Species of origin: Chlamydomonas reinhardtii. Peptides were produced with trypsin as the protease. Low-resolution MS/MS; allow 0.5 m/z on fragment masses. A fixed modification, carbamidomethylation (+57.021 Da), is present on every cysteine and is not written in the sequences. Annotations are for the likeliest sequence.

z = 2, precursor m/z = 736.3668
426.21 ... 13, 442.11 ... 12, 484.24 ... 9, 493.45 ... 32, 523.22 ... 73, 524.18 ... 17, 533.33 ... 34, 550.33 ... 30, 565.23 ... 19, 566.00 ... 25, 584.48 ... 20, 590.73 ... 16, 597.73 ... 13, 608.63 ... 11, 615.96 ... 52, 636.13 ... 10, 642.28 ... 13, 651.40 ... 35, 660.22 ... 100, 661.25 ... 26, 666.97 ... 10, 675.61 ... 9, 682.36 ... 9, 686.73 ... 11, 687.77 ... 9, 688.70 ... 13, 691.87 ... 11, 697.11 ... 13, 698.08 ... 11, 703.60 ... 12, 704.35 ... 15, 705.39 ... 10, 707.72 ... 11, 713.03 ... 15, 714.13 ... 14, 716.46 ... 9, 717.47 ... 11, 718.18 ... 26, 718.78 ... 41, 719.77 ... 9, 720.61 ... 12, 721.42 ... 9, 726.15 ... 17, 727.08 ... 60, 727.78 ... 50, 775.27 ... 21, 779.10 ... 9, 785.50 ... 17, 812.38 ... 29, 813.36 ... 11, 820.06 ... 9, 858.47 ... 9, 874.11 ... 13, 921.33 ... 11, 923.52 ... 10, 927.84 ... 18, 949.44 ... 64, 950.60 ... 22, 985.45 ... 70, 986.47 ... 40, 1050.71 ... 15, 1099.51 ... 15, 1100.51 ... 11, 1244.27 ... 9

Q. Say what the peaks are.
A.
426.21 → y4
493.45 → y9²⁺
523.22 → y5
524.18 → y5+i
550.33 → y10²⁺
615.96 → y11²⁺
651.40 → y12²⁺
660.22 → y6
661.25 → y6+i
727.08 → precursor-H2O²⁺
775.27 → y7
812.38 → b8
813.36 → b8+i
949.44 → b9
950.60 → b9+i
985.45 → y9
986.47 → y9+i
1099.51 → y10
1100.51 → y10+i

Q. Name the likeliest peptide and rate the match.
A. GIAMNPIDHPHGGR, high, 99%